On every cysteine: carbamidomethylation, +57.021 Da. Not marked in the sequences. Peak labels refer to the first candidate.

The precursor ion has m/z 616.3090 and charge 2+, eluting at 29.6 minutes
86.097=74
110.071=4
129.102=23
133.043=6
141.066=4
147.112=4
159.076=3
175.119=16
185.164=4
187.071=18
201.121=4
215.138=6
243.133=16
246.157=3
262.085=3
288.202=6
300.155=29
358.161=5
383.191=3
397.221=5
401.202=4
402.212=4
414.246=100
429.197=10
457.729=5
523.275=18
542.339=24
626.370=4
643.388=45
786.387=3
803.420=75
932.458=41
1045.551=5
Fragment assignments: y1 +R (175.12) | y2 +A (246.16) | y4 +PA (414.25) | y5 +K (542.34) | y6 +T (643.39) | y7 +C (803.42) | y7²⁺ (402.21) | y8 +E (932.46) | y9 +L (1045.55) | y9²⁺ (523.28) | b2 +AD (187.07) | b3 +L (300.16) | b4 +E (429.20) | y4-NH3 (397.22) | y7-NH3 (786.39) | y8-H2O²⁺ (457.73) | a2 (159.08) | a4 (401.20) | int(LE-CO) (215.14) | int(LE) (243.13) | int(CT) (262.09) | int(DLE) (358.16) | imm(L/I) (86.10) | imm(C(cam)) (133.04)
Rank 1: ADLECTKPAAR (prob. 0.99)
Calculated monoisotopic mass: 1230.6027 Da | Precursor mass error: +0.6 ppm | Backbone bonds with an ion: 8 of 10 | Order taken from the database: A1-D2, P8-A9

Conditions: Peptides were generated by digestion with trypsin. Instrument = Q Exactive Plus.